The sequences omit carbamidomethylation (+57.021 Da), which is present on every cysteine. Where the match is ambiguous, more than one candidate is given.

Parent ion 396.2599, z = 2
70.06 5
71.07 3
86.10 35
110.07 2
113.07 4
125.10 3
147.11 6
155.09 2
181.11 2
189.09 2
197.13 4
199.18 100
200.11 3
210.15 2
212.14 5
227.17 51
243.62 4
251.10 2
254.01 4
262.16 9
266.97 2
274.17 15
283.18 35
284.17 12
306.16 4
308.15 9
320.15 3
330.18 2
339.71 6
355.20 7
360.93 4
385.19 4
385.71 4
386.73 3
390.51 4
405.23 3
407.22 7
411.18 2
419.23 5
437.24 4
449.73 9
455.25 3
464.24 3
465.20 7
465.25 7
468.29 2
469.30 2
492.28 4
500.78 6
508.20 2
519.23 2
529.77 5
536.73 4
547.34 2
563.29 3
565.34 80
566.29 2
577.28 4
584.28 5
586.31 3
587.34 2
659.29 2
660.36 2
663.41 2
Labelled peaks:
| m/z | ion |
|---|---|
| 70.06 | P immonium |
| 86.10 | L/I immonium |
| 110.07 | H immonium |
| 147.11 | y1 |
| 199.18 | a2 |
| 227.17 | b2 |
| 283.18 | y5^2+ |
| 284.17 | y2 |
| 355.20 | y3 |
| 468.29 | y4 |
| 565.34 | y5 |
Candidate sequences:
1) ILPLAHK - strong, 90%
PTMs: none
Chemical formula: C38H66N10O8
Monoisotopic mass: 790.5065 Da
Bonds covered: 5 of 6
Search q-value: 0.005
Precursor neutral mass: 790.505 Da
Specificity: one end was not made by the enzyme
Residues the ladder does not order: none

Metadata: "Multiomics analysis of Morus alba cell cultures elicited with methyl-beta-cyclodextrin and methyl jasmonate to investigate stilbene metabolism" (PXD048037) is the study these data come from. Species sampled: Morus alba. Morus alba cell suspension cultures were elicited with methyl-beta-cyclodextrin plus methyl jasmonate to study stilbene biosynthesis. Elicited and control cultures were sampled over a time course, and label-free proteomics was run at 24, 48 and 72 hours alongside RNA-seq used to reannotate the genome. Sample conditions: material: suspension culture cells; extract: total protein, phenol extraction, tryptic digest. The digest was prepared with trypsin. Spectra were acquired by CID fragmentation; the instrument was 6550 iFunnel Q-TOF LC/MS.